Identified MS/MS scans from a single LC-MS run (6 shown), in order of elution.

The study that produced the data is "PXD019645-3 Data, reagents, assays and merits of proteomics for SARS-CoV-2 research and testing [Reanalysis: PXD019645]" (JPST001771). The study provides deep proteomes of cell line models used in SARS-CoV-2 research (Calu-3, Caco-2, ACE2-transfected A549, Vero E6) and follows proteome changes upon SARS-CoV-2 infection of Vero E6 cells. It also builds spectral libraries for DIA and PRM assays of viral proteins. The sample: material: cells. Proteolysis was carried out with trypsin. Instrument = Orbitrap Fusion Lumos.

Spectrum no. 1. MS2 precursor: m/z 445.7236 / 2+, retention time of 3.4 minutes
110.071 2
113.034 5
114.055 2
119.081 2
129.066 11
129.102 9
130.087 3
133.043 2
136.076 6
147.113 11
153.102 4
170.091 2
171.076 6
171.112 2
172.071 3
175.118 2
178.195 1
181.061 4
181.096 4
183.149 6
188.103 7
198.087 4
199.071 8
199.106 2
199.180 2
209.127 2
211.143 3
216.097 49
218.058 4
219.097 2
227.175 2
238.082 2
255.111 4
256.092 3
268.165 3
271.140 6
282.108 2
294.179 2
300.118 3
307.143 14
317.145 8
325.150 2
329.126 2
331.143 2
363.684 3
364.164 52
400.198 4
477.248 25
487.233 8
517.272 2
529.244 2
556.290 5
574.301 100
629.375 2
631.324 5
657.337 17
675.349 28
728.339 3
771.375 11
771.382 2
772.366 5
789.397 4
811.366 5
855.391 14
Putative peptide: TNTPIGC(+57.02)K
ID confidence: 99%
Marked peaks:
147.11,y(1)
307.14,y(2)
364.16,y(3)
477.25,y(4)
574.30,y(5)
675.35,y(6)
789.40,y(7)
216.10,b(2)
317.15,b(3)
129.10,y(1)-H2O
130.09,y(1)-NH3
657.34,y(6)-H2O
771.38,y(7)-H2O
772.37,y(7)-NH3
198.09,b(2)-H2O
199.07,b(2)-NH3
300.12,b(3)-NH3
188.10,a(2)
171.11,int. IG
181.10,int. TP-H2O
183.15,int. PI-CO
199.11,int. TP
211.14,int. PI
218.06,int. GC(+57.02)
268.17,int. PIG
331.14,int. IGC(+57.02)
133.04,imm(C(cam))

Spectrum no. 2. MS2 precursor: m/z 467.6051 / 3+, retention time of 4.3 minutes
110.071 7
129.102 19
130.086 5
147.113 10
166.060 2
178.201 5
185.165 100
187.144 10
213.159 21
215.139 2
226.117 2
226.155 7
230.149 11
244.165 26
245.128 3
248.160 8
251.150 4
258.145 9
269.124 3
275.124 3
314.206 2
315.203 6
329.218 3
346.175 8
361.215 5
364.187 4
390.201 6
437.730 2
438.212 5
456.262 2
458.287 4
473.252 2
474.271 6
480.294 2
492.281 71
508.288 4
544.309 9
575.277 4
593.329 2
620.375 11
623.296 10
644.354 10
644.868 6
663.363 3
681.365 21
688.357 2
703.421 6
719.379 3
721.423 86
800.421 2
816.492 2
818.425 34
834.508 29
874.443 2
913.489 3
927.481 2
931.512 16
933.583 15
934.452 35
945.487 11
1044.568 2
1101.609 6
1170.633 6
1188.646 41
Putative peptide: IVSGIIHHTQAPK
ID confidence: 99%
Marked peaks:
147.11,y(1)
244.17,y(2)
315.20,y(3)
544.31,y(5)
681.37,y(6)
818.43,y(7)
931.51,y(8)
1101.61,y(10)
1188.65,y(11)
644.35,y(12) 2+
213.16,b(2)
129.10,y(1)-H2O
130.09,y(1)-NH3
226.16,y(2)-H2O
663.36,y(6)-H2O
800.42,y(7)-H2O
913.49,y(8)-H2O
1170.63,y(11)-H2O
185.17,a(2)
251.15,int. IH
258.15,int. SGI
275.12,int. HH
110.07,imm(H)
Likely also present: VITKPFTK, 2+, precursor 467.29. Ions: y(2) 248.16, b(3) 314.21, y(4) 492.28, y(5) 620.38, y(6) 721.42, y(7) 834.51

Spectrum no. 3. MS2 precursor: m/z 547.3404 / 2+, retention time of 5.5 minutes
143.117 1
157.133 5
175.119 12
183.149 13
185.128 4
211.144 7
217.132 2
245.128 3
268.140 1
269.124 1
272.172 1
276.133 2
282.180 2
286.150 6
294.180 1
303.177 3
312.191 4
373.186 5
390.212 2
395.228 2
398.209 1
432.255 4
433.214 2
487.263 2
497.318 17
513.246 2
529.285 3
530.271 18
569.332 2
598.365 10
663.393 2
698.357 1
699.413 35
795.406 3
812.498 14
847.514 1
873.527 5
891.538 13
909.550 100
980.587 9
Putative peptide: LAPLTTPKPR
ID confidence: 99%
Marked peaks:
175.12,y(1)
272.17,y(2)
497.32,y(4)
598.37,y(5)
699.41,y(6)
812.50,y(7)
909.55,y(8)
980.59,y(9)
185.13,b(2)
282.18,b(3)
891.54,y(8)-H2O
157.13,a(2)
183.15,int. PL-CO
211.14,int. PL
294.18,int. PLT-H2O
312.19,int. PLT

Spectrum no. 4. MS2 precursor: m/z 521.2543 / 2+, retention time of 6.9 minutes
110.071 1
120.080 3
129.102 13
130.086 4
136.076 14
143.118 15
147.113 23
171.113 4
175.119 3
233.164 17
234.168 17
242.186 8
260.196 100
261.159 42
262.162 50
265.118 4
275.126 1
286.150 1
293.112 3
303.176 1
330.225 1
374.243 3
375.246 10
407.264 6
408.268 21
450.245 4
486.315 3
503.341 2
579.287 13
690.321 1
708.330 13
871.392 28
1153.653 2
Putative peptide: AVYEEFQR
ID confidence: 99%
Marked peaks:
175.12,y(1)
303.18,y(2)
450.25,y(3)
579.29,y(4)
708.33,y(5)
871.39,y(6)
171.11,b(2)
286.15,y(2)-NH3
690.32,y(5)-H2O
143.12,a(2)
120.08,imm(F)
136.08,imm(Y)

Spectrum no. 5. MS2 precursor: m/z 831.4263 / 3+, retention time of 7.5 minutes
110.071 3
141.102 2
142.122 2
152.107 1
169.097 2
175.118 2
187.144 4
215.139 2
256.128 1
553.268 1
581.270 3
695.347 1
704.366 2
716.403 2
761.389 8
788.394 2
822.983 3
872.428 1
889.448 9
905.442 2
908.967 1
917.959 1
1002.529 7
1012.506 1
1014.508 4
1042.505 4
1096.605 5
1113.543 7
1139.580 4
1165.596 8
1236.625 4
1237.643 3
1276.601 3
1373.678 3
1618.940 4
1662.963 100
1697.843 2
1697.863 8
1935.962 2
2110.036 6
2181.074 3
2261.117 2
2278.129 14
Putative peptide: LTPASSTHPNLHAYLQGNTQVSR
ID confidence: 99%
Marked peaks:
175.12,y(1)
704.37,y(6)
761.39,y(7)
889.45,y(8)
1002.53,y(9)
1165.60,y(10)
1236.63,y(11)
1373.68,y(12)
1697.86,y(15)
917.96,y(16) 2+
1935.96,y(17)
2110.04,y(19)
2181.07,y(20)
2278.13,y(21)
1139.58,y(21) 2+
215.14,b(2)
872.43,y(8)-NH3
908.97,y(16)-H2O 2+
2261.12,y(21)-NH3
187.14,a(2)
256.13,int. PAS
581.27,int. PASSTH
110.07,imm(H)

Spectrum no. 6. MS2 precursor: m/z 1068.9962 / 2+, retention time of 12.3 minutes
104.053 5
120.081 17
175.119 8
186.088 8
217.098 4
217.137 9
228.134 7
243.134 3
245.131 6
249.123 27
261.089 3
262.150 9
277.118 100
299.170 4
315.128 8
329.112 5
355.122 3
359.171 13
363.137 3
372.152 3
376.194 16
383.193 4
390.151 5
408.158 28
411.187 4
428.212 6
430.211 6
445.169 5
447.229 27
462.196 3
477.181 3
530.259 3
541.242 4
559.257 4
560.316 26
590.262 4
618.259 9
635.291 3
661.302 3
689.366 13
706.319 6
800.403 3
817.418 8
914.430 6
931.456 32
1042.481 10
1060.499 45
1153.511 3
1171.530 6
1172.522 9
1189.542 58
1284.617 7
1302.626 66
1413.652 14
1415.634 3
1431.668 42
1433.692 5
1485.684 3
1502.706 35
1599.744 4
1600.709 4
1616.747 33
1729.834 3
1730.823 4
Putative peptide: FEMLNAELEENQELANSR
ID confidence: 99%
Marked peaks:
175.12,y(1)
262.15,y(2)
376.19,y(3)
447.23,y(4)
560.32,y(5)
817.42,y(7)
931.46,y(8)
1060.50,y(9)
1189.54,y(10)
1302.63,y(11)
1431.67,y(12)
1502.71,y(13)
1616.75,y(14)
1729.83,y(15)
277.12,b(2)
408.16,b(3)
635.29,b(5)
706.32,b(6)
359.17,y(3)-NH3
914.43,y(8)-NH3
1042.48,y(9)-H2O
1171.53,y(10)-H2O
1172.52,y(10)-NH3
1284.62,y(11)-H2O
1413.65,y(12)-H2O
1485.68,y(13)-NH3
390.15,b(3)-H2O
618.26,b(5)-NH3
249.12,a(2)
186.09,int. NA
217.14,int. ML-CO
228.13,int. LN
243.13,int. EL
245.13,int. ML
261.09,int. EM
299.17,int. LNA
315.13,int. NAE
372.15,int. ENQ
428.21,int. LNAE
430.21,int. MLNA
104.05,imm(M)
120.08,imm(F)
1730.82,y(15) M+1